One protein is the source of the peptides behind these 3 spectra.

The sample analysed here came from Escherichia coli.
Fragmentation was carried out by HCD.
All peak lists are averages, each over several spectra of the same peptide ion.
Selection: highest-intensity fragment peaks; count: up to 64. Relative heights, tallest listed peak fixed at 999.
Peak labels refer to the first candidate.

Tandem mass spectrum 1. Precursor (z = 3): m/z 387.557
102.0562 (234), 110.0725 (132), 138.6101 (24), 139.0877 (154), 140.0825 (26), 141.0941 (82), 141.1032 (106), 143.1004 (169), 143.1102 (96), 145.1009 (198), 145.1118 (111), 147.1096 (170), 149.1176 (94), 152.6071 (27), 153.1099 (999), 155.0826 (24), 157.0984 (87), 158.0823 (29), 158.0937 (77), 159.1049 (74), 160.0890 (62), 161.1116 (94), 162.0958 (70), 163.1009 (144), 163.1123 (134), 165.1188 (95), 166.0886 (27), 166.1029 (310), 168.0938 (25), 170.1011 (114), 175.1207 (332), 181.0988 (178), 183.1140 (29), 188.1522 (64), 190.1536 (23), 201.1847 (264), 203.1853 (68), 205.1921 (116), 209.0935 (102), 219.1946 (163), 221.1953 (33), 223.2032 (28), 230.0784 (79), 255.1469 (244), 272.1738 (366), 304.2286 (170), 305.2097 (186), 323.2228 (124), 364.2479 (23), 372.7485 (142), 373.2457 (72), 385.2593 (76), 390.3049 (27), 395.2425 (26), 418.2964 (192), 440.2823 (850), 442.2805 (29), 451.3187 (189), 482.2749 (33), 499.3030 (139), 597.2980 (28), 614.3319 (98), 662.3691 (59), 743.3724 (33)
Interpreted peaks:
  175.1207 y1
  272.1738 y2
  385.2593 y3
  499.3030 y4
  614.3319 y5
  743.3724 y6
  418.2964 b1
  662.3691 b3
  158.0937 y1-NH3
  255.1469 y2-NH3
  482.2749 y4-NH3
  597.2980 y5-NH3
  390.3049 a1
  102.0562 imm(E)
  305.2097 cleaved tag
ID: (+304.21)-LEDNLPR [99%]

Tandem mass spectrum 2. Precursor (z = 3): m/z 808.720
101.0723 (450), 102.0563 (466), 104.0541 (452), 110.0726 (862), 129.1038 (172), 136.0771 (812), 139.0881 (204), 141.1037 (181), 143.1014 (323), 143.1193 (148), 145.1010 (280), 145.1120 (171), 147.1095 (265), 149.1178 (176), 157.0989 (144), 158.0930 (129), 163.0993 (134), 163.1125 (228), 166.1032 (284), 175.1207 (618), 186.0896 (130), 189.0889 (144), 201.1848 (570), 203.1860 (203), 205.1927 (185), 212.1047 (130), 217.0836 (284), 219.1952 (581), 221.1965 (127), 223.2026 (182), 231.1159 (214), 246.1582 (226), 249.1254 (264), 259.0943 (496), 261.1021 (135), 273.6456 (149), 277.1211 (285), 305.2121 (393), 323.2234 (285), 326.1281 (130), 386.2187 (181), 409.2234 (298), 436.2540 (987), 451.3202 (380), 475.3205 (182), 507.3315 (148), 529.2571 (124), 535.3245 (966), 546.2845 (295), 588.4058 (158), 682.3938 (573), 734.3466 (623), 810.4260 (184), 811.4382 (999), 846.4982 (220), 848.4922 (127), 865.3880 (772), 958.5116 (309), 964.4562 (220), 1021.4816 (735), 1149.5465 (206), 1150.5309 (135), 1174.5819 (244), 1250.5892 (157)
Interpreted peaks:
  175.1207 y1
  246.1582 y2
  409.2234 y3
  546.2845 y4
  273.6456 y4++
  734.3466 y6
  865.3880 y7
  964.4562 y8
  1021.4816 y9
  1149.5465 y10
  1250.5892 y11
  436.2540 b1
  535.3245 b2
  682.3938 b3
  811.4382 b4
  958.5116 b5
  1174.5819 b7
  158.0930 y1-NH3
  529.2571 y4-NH3
  507.3315 a2
  129.1038 int. GV-CO
  157.0989 int. GV
  186.0896 int. QG
  189.0889 int. TD-CO
  217.0836 int. TD
  231.1159 int. VM
  249.1254 int. FT
  277.1211 int. FE
  326.1281 int. GMH
  101.0723 imm(Q)
  102.0563 imm(E)
  104.0541 imm(M)
  110.0726 imm(H)
  136.0771 imm(Y)
  305.2121 cleaved tag
  1150.5309 y10 isotope
ID: (+304.21)-MVFEFTDTQGVMGMHYAR [99%]

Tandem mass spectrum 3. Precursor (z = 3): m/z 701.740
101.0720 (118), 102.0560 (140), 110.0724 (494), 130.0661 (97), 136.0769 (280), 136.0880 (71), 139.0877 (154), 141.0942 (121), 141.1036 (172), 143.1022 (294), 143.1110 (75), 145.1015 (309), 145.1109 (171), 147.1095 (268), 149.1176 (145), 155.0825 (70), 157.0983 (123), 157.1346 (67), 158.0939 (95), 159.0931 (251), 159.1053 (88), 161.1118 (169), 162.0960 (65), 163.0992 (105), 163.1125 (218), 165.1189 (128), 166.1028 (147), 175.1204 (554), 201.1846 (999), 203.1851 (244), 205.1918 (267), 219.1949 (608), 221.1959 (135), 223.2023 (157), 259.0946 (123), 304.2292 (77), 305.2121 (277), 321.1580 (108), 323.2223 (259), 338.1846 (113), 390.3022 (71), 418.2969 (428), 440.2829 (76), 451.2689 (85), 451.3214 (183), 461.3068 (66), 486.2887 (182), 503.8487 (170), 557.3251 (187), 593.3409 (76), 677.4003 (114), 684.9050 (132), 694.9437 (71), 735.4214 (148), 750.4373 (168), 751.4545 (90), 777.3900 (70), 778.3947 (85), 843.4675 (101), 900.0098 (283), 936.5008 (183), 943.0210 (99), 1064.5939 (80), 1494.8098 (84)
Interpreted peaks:
  175.1204 y1
  338.1846 y2
  451.2689 y3
  750.4373 y5
  936.5008 y7
  684.9050 y8++
  843.4675 y11++
  418.2969 b1
  735.4214 b4
  677.4003 b7++
  158.0939 y1-NH3
  321.1580 y2-NH3
  390.3022 a1
  102.0560 imm(E)
  136.0769 imm(Y)
  159.0931 imm(W)
  305.2121 cleaved tag
ID: (+304.21)-LTTDK(+304.21)GEWLLYR [99%]

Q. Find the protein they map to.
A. Glycine--tRNA ligase beta subunit (glyS, P00961).

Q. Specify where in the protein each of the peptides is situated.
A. LTTDKGEWLLYR (108-119), LEDNLPR (342-348), MVFEFTDTQGVMGMHYAR (401-418).

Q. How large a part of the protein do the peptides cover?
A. 37 of 689 amino acid residues (5%).